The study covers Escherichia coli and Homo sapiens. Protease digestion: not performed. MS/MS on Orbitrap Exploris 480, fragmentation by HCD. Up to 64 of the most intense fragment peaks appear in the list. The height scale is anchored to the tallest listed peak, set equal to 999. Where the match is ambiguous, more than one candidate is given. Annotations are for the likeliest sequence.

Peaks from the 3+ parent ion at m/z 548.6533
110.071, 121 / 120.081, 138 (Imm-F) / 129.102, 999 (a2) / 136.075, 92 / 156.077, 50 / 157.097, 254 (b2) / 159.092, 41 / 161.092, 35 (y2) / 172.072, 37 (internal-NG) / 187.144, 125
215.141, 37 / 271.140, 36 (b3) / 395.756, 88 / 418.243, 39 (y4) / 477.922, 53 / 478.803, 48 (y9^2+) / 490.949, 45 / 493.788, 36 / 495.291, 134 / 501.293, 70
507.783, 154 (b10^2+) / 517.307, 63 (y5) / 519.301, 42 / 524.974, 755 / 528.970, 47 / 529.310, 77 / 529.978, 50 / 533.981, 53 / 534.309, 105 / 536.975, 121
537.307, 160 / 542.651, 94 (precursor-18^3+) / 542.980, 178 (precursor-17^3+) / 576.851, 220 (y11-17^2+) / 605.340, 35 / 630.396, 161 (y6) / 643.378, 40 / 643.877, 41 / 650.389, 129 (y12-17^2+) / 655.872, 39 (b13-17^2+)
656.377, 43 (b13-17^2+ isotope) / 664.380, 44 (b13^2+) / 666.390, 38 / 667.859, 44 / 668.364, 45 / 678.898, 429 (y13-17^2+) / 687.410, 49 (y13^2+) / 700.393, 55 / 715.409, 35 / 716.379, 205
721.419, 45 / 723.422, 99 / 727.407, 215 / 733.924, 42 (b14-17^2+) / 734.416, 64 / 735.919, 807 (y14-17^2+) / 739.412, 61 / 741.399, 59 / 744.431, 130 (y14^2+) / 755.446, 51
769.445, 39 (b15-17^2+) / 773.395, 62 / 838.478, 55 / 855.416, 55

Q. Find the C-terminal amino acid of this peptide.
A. A = alanine.

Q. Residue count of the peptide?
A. Residues: 16.

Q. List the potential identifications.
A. GVNGFGRIGRLVTRAA, 99%

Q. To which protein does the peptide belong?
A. Glyceraldehyde-3-phosphate dehydrogenase (GAPDH, P04406, Homo sapiens), residues 7 to 22.